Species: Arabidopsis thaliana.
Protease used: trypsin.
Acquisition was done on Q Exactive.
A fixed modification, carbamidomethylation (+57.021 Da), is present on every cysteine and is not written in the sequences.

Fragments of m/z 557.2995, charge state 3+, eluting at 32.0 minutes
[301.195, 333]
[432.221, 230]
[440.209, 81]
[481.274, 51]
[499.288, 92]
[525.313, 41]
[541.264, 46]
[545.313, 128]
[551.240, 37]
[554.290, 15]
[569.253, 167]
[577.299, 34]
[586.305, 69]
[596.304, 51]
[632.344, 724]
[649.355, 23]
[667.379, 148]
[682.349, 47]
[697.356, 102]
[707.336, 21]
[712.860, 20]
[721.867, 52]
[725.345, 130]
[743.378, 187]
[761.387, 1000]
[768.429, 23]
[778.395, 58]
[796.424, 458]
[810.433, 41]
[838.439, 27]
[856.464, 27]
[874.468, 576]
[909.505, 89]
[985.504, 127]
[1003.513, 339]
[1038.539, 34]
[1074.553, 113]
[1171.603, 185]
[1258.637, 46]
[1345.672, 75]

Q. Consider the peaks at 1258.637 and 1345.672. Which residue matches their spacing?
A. The gap comes to 87.035. The residue that fits is serine (S), residue mass 87.032.

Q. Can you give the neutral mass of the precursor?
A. 1668.877 Da, from (m/z − 1.00728) × 3.

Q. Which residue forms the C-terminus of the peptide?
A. Lysine, written K.

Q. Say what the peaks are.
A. b5-H2O+ 481.274, b5+ 499.288, y5+ 545.313, b11-H2O++ 554.290, int(PSSPAE) 569.253, y11-H2O++ 577.299, y11++ 586.305, y6+ 632.344, b7+ 667.379, y14-H2O++ 712.860, y14++ 721.867, y7-H2O+ 743.378, y7+ 761.387, a8+ 768.429, b8+ 796.424, y8-H2O+ 856.464, y8+ 874.468, b9+ 909.505, y9-H2O+ 985.504, y9+ 1003.513, b10+ 1038.539, y10+ 1074.553, y11+ 1171.603, y12+ 1258.637, y13+ 1345.672

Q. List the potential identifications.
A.
1. VKPSSPAELESLMGPK (firm, 99%)

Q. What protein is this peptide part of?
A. Glycine cleavage system H protein 1, mitochondrial (GDH1, P25855), residues 137 to 152 (shared; other genes: 1).

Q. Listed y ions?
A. y5, y6, y7, y8, y9, y10, y11, y12, y13 and y14.

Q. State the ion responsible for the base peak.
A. What appears at m/z 761.387 is y7+, namely the last 7 residues (ESLMGPK), charge 1+.